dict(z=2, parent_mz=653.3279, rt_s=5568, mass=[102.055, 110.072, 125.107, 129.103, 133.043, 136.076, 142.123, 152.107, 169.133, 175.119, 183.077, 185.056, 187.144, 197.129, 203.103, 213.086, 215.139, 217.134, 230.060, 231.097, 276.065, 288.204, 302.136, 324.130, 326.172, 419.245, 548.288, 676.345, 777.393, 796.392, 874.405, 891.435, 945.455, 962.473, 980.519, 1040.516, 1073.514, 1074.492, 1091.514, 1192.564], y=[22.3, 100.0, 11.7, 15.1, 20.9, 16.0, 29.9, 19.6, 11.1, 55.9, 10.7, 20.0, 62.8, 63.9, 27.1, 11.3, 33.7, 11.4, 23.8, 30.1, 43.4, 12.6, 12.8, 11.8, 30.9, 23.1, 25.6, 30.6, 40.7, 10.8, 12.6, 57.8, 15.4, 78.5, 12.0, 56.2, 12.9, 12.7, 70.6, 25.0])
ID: LTEANTQEMLR (confidence 0.99)
Mods: none
Theoretical neutral mass: 1304.6395 Da
Mass error: +1.4 ppm
Matched intensity: 64%
From protein: Signal recognition particle protein (ffh, A0ABR4R9G1)
Position in protein: 22-32
Organism: Bordetella bronchiseptica
Order not shown by the fragments: none
Fragment annotation: y1 175.119, y2 288.204, y3 419.245, y4 548.288, y5 676.345, y6 777.393, y7 891.435, y8 962.473, y9 1091.514, y10 1192.564, b2 215.139, y7-NH3 874.405, y8-NH3 945.455, y9-H2O 1073.514, y9-NH3 1074.492, b2-H2O 197.129, b3-H2O 326.172, a2 187.144, TE-CO internal 203.103, TE-H2O internal 213.086, TE internal 231.097, TEA internal 302.136, imm. E 102.055

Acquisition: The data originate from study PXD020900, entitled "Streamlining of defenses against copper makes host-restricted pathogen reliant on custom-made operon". Sample species: Bordetella bronchiseptica. Conditions of this sample: material: cells; medium: Stainer-Scholte medium. Protease for the digest: trypsin. Note that the instrument was Q Exactive.